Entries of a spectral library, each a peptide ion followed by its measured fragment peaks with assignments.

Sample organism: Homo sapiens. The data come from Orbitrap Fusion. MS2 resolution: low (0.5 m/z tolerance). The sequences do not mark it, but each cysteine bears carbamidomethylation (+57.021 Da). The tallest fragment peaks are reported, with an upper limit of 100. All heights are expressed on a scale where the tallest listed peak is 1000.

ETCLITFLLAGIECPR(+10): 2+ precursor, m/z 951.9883
157.13 [129]
183.06 [125]
185.06 [392] <y1>
200.14 [195]
201.12 [190]
213.12 [148] <b2-H2O>
215.10 [131]
228.11 [164]
229.10 [158]
242.19 [227]
243.10 [159]
264.16 [162] <y2-H2O>
282.08 [225] <y2>
299.12 [147]
300.15 [279]
309.15 [184]
341.18 [154]
355.12 [248]
357.08 [129]
358.18 [136]
359.21 [297]
360.26 [181]
371.21 [201]
373.13 [319] <b3-H2O>
376.16 [127]
391.14 [181] <b3>
411.24 [142]
413.23 [137]
429.19 [169]
442.20 [246] <y3>
453.30 [135]
459.17 [150]
476.23 [185] <a4>
486.17 [153] <b4-H2O>
504.17 [176] <b4>
505.36 [205]
542.26 [186]
543.20 [159]
544.31 [148]
547.58 [128]
553.26 [134] <y4-H2O>
561.49 [122]
562.28 [123]
569.35 [314]
570.30 [197]
571.17 [265] <y4>
572.22 [161]
586.29 [123]
587.18 [144]
588.38 [142]
597.37 [158]
643.37 [143]
656.30 [124]
663.36 [193]
683.37 [135]
684.34 [150] <y5>
741.36 [577] <y6>
742.36 [218] <y6 isotope>
761.93 [413]
769.47 [223]
770.43 [139]
776.40 [180]
812.37 [448] <y7>
813.42 [266] <y7 isotope>
882.53 [135]
889.52 [126]
916.48 [310]
917.46 [205]
918.39 [141]
925.48 [366] <y8>
926.42 [189] <y8 isotope>
960.56 [243] <b8-H2O>
1009.37 [159]
1010.42 [123]
1017.45 [559]
1018.47 [284]
1038.57 [338] <y9>
1039.52 [207] <y9 isotope>
1040.61 [135]
1085.64 [173]
1089.59 [136]
1102.54 [175]
1122.49 [342]
1130.53 [541]
1131.53 [311]
1132.58 [140]
1185.58 [392] <y10>
1186.61 [225] <y10 isotope>
1229.61 [308]
1230.56 [194]
1285.57 [350]
1286.60 [1000] <y11>
1287.62 [776] <y11 isotope>
1288.66 [215]
1357.68 [147]
1358.59 [125]
1384.62 [286]
1385.61 [209]
1399.75 [273] <y12>
1400.68 [296] <y12 isotope>
Certainty: 0.99

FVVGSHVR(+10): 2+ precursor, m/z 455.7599
101.12 [15]
102.09 [13]
104.02 [16]
110.09 [58] <immonium H>
120.11 [1000]
121.14 [67]
122.12 [13]
129.09 [74]
130.12 [24]
136.07 [18]
137.12 [45]
155.06 [16]
157.04 [36]
158.06 [15]
159.09 [13]
167.08 [18]
171.09 [66]
173.03 [15]
175.08 [34]
184.25 [14]
185.11 [173] <y1>
197.10 [15]
199.14 [14]
200.14 [13]
201.11 [13]
209.13 [16]
211.21 [28]
219.16 [823] <a2>
220.16 [108]
225.11 [22]
237.18 [21]
240.12 [19]
245.43 [12]
246.12 [13]
247.15 [219] <b2>
248.14 [30]
249.10 [12]
254.45 [28]
255.21 [14]
256.23 [17]
264.08 [14]
266.07 [18]
274.25 [15]
282.16 [74]
283.19 [95] <y5 2+>
284.15 [50] <y2>
289.25 [14]
291.12 [15]
323.50 [27]
324.22 [17]
332.77 [80] <y6 2+>
335.26 [19]
342.13 [13]
346.24 [11]
353.18 [44]
354.19 [11]
363.13 [22]
364.19 [11]
377.29 [17]
381.18 [110]
382.13 [22]
399.18 [15]
403.18 [54]
404.18 [14]
421.22 [39] <y3>
422.22 [12] <y3 isotope>
434.09 [12]
452.26 [48]
462.19 [13]
480.23 [52]
481.29 [12]
484.53 [12]
490.23 [26]
498.38 [26]
502.27 [12]
508.29 [102] <y4>
509.30 [12] <y4 isotope>
528.29 [19]
529.21 [16]
547.33 [82] <y5-H2O>
548.35 [18] <y5-H2O isotope>
564.52 [46]
565.31 [590] <y5>
566.31 [111] <y5 isotope>
601.25 [14]
628.32 [24]
629.35 [12]
634.38 [12]
646.35 [111] <y6-H2O>
647.34 [45]
656.38 [15]
663.53 [65]
664.33 [955] <y6>
665.35 [261] <y6 isotope>
666.24 [29]
745.42 [12]
763.39 [84] <y7>
764.38 [27] <y7 isotope>
773.08 [11]
796.23 [13]
Certainty: 0.99

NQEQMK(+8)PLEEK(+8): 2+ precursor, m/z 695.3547
129.10 [231]
130.00 [70]
132.09 [341]
136.10 [95]
137.16 [621] <y1-H2O>
155.07 [244] <y1>
181.04 [65]
201.13 [69]
209.06 [138]
211.14 [87]
226.06 [300] <b2-NH3>
227.00 [82]
240.13 [90]
241.13 [83]
243.07 [447] <b2>
244.09 [101]
248.11 [90]
252.10 [129]
258.02 [97]
259.03 [91]
266.07 [210] <y2-H2O>
268.12 [97]
284.16 [194] <y2>
338.01 [79]
340.18 [170]
355.10 [97] <b3-NH3>
369.11 [81]
371.08 [77]
372.13 [251] <b3>
389.12 [74]
391.24 [72]
395.15 [131] <y3-H2O>
396.11 [107]
413.17 [85] <y3>
465.09 [95]
466.03 [69]
469.12 [170]
483.16 [94] <b4-NH3>
500.32 [151]
501.33 [125]
507.25 [77]
523.43 [174]
555.00 [72]
565.45 [91]
567.20 [71]
574.57 [81]
581.13 [64]
582.37 [201]
583.09 [102]
588.35 [98]
596.29 [82]
605.30 [130] <y5-H2O>
607.32 [83]
608.92 [81]
609.92 [85]
615.22 [66]
621.23 [63]
622.36 [130]
623.31 [889] <y5>
624.29 [303] <y5 isotope>
626.44 [184]
627.32 [68]
628.43 [67]
629.51 [184]
630.91 [1000]
631.85 [189]
632.74 [86]
635.35 [89]
638.48 [78] <y10 2+>
643.15 [79]
643.83 [90]
646.34 [96]
665.73 [88]
677.89 [181]
686.17 [164] <precursor-H2O 2+>
686.97 [234]
718.44 [67]
741.35 [109]
749.35 [115] <b6-H2O>
754.34 [80]
759.44 [206] <y6>
760.39 [87] <y6 isotope>
848.39 [77]
864.31 [68] <b7>
883.43 [72]
890.39 [232] <y7>
953.51 [108]
1000.50 [108] <y8-H2O>
1001.45 [122] <y8-NH3>
1002.37 [107]
1018.46 [171] <y8>
1019.40 [64] <y8 isotope>
1129.49 [86]
1130.52 [77]
1146.70 [67]
1147.52 [306] <y9>
1148.54 [156] <y9 isotope>
1163.58 [315]
1164.59 [240]
1165.58 [68]
Certainty: 0.99